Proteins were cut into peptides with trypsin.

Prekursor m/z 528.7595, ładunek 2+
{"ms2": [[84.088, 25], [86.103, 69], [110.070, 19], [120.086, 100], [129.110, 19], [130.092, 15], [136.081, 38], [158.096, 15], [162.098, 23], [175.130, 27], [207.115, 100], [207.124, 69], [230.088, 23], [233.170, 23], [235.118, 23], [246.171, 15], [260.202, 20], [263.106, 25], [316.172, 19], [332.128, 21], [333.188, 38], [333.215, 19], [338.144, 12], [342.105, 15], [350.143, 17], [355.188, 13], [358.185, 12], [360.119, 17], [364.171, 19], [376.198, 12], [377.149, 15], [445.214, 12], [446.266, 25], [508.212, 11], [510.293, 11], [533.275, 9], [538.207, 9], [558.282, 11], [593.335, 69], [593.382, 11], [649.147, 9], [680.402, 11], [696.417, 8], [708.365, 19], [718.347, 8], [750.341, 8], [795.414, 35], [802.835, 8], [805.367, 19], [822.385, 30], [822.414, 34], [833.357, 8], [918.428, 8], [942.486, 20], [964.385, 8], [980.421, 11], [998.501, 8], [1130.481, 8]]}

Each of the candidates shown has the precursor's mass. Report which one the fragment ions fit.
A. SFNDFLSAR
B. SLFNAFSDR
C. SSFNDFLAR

Best fit: A
Ion types: b and y; matched: 5 for A, 1 for B and 0 for C.

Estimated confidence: 0.99
Matched peaks: 129.110 Imm-R, 158.096 y1-NH3, 207.115 a2, 316.172 y3-NH3, 332.128 b3-NH3, 333.188 y3, 377.149 int FND, 446.266 y4, 593.335 y5, 708.365 y6, 805.367 y7-NH3, 822.414 y7